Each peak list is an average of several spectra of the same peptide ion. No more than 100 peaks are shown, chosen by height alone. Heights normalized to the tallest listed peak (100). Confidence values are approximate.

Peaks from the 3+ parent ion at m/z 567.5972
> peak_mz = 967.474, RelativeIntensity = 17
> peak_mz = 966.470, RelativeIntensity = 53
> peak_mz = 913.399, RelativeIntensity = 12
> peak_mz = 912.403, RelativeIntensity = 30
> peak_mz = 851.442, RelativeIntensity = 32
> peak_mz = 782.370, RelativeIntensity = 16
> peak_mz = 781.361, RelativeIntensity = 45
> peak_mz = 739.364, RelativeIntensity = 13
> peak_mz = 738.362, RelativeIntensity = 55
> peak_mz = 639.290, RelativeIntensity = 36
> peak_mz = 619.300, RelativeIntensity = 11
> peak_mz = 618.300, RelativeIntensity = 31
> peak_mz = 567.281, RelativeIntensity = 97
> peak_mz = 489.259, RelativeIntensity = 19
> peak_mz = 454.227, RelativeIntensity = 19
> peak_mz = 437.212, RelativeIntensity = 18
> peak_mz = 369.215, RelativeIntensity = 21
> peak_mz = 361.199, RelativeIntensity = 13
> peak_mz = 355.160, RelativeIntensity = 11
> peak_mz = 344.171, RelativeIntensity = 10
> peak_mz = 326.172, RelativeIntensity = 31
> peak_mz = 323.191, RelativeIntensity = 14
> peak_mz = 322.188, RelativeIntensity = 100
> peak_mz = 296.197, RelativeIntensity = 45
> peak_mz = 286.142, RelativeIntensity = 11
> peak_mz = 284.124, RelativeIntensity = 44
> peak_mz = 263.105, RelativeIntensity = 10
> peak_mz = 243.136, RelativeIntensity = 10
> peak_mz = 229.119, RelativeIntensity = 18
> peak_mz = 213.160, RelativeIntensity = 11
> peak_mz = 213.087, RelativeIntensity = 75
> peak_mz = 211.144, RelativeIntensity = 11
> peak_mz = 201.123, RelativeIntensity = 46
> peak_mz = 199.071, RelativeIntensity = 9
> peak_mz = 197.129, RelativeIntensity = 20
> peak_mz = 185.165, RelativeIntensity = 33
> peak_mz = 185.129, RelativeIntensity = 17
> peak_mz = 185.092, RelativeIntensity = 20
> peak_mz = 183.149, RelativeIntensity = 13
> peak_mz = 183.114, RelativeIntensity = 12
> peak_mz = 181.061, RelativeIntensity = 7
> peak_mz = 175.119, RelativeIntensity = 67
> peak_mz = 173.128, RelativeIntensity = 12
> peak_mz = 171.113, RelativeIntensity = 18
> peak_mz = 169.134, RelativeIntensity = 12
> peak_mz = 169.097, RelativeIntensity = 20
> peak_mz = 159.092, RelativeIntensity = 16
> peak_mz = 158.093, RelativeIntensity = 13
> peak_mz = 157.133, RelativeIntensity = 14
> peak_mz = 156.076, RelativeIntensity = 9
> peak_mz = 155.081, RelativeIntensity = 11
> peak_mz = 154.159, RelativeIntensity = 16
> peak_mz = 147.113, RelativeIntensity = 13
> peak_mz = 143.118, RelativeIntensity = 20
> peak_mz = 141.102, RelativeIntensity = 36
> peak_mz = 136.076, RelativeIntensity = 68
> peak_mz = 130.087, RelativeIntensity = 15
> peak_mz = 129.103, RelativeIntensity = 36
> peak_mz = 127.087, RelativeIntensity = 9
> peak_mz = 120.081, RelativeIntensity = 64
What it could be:
1. VLDTTMQMYEQWR: confident, 99%
Theoretical neutral mass: 1699.7698 Da | Share of listed intensity explained: 25% | Cleavages seen: 7 of 12 | Source protein: Exopolyphosphatase (ppx, P0AFL6) | Stretches of unproven order: V1-L2, D3-Q7
Peak identities:
136.076 immonium Y
158.093 y(1)-NH3
159.092 immonium W
175.119 y(1)
185.165 a(2)
213.160 b(2)
344.171 y(2)-NH3
361.199 y(2)
489.259 y(3)
618.300 y(4)
619.300 y(4)+i
781.361 y(5)
782.370 y(5)+i
912.403 y(6)
913.399 y(6)+i

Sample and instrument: Organism(s): Escherichia coli. Frag. method: HCD.